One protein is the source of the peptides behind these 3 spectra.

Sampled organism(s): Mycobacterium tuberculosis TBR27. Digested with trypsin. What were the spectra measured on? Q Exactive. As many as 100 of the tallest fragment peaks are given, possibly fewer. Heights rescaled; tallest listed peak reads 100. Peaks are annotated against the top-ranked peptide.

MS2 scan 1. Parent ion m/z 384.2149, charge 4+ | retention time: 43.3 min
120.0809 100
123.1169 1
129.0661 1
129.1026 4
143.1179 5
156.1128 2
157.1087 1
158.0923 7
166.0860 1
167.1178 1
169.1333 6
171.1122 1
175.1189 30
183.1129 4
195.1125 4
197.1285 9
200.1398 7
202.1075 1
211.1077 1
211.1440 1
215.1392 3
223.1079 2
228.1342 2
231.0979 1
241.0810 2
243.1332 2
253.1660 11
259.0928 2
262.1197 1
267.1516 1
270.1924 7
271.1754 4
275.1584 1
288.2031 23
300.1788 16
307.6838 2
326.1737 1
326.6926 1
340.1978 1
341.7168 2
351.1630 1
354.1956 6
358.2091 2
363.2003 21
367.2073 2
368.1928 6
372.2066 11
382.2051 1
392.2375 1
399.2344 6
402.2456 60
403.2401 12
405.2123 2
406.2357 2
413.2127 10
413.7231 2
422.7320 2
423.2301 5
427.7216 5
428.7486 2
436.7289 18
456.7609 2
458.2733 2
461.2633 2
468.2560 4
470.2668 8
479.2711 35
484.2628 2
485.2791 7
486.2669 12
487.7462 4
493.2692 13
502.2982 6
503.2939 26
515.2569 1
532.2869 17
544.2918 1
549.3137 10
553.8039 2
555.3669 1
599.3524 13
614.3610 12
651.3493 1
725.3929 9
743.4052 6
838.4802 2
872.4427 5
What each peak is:
- 120.0809: imm(F)
- 157.1087: y1-H2O
- 158.0923: y1-NH3
- 175.1189: y1
- 200.1398: int. NL-CO
- 215.1392: int. EL-CO
- 228.1342: int. NL
- 231.0979: int. EE-CO
- 241.0810: int. EE-H2O
- 243.1332: int. EL
- 253.1660: b2-NH3
- 259.0928: int. EE
- 262.1197: int. FN
- 270.1924: b2
- 271.1754: y2-NH3
- 275.1584: y4(2+)
- 288.2031: y2
- 307.6838: b5(2+)
- 363.2003: b6-H2O(2+)
- 372.2066: b6(2+)
- 382.2051: b3-NH3
- 399.2344: b3
- 402.2456: y3
- 427.7216: b7-H2O(2+)
- 436.7289: b7(2+)
- 458.2733: a4
- 468.2560: b4-H2O
- 484.2628: b8-H2O(2+)
- 486.2669: b4
- 493.2692: b8(2+)
- 532.2869: y4-NH3
- 549.3137: y4
- 614.3610: b5
- 725.3929: b6-H2O
- 743.4052: b6
- 872.4427: b7
Potential peptides:
* LRESKEELFNLR (almost certain)

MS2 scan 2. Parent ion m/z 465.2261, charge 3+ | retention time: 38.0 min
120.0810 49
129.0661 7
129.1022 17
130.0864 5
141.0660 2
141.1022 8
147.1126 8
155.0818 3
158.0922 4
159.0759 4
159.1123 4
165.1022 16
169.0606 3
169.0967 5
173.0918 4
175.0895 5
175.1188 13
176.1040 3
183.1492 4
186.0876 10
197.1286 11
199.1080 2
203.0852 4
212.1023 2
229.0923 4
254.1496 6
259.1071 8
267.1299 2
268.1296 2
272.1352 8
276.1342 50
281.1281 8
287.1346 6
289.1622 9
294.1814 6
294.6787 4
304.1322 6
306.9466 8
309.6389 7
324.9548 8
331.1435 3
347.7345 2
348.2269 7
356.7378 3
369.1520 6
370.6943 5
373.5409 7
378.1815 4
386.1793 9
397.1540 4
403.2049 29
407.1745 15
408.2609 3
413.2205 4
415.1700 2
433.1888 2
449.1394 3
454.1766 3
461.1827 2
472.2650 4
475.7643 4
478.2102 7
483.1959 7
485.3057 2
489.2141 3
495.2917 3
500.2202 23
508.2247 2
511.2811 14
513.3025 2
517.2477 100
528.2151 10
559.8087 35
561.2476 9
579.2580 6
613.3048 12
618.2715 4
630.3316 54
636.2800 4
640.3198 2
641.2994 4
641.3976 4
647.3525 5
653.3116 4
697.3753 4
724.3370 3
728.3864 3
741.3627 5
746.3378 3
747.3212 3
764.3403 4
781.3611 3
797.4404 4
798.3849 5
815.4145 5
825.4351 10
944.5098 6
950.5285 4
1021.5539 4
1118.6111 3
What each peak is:
- 120.0810: imm(F)
- 141.0660: int. TG-H2O
- 155.0818: int. AT-H2O
- 158.0922: y1-NH3
- 159.0759: int. TG
- 173.0918: int. AT
- 175.0895: int. MA-CO
- 175.1188: y1
- 186.0876: int. GQ
- 203.0852: int. MA
- 229.0923: int. NN
- 259.1071: b2-NH3
- 272.1352: y2-NH3
- 276.1342: b2
- 287.1346: int. TGQ
- 289.1622: y2
- 304.1322: int. MAT
- 331.1435: int. QMA
- 386.1793: y3-NH3
- 403.2049: y3
- 407.1745: b3
- 413.2205: int. GQLN
- 461.1827: b4-NH3
- 478.2102: b4
- 500.2202: y4-NH3
- 517.2477: y4
- 561.2476: b5-H2O
- 579.2580: b5
- 613.3048: y5-NH3
- 618.2715: b6-H2O
- 630.3316: y5
- 636.2800: b6
- 741.3627: y6-NH3
- 764.3403: b7
- 798.3849: y7-NH3
- 815.4145: y7
Potential peptides:
* FQMATGQLNNNR (almost certain)

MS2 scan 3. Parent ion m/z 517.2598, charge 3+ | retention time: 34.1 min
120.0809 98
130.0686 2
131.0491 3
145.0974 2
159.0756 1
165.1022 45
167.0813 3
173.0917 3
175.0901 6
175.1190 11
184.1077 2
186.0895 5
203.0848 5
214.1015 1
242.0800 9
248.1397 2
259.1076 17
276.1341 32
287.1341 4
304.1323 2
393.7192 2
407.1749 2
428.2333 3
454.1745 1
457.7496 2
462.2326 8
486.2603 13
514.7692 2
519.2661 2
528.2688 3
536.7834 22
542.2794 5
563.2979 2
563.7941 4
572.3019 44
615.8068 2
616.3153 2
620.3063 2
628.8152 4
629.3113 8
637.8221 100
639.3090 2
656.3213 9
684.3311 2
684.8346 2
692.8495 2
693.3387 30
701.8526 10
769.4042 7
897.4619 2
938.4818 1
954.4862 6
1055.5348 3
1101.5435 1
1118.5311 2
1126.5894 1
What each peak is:
- 120.0809: imm(F)
- 145.0974: int. AT-CO
- 159.0756: int. TG
- 173.0917: int. AT
- 175.0901: int. MA-CO
- 175.1190: y1
- 186.0895: int. GQ
- 203.0848: int. MA
- 248.1397: a2
- 259.1076: b2-NH3
- 276.1341: b2
- 287.1341: int. TGQ
- 304.1323: int. MAT
- 393.7192: y6(2+)
- 407.1749: b3
- 428.2333: y3-NH3
- 457.7496: y7(2+)
- 486.2603: y8(2+)
- 528.2688: y9-NH3(2+)
- 536.7834: y9(2+)
- 542.2794: y4-NH3
- 563.2979: y10-H2O(2+)
- 563.7941: y10-NH3(2+)
- 572.3019: y10(2+)
- 628.8152: y11-H2O(2+)
- 629.3113: y11-NH3(2+)
- 637.8221: y11(2+)
- 656.3213: y5-NH3
- 692.8495: y12-H2O(2+)
- 693.3387: y12-NH3(2+)
- 701.8526: y12(2+)
- 769.4042: y6-NH3
- 897.4619: y7-NH3
- 954.4862: y8-NH3
- 1055.5348: y9-NH3
Potential peptides:
* FQMATGQLNNNRR (almost certain)

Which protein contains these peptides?
Large ribosomal subunit protein uL29 (rpmC, P9WHA7).

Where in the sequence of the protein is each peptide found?
LRESKEELFNLR (22-33), FQMATGQLNNNR (34-45), FQMATGQLNNNRR (34-46).

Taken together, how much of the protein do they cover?
32% coverage, from 25 of 77 residues.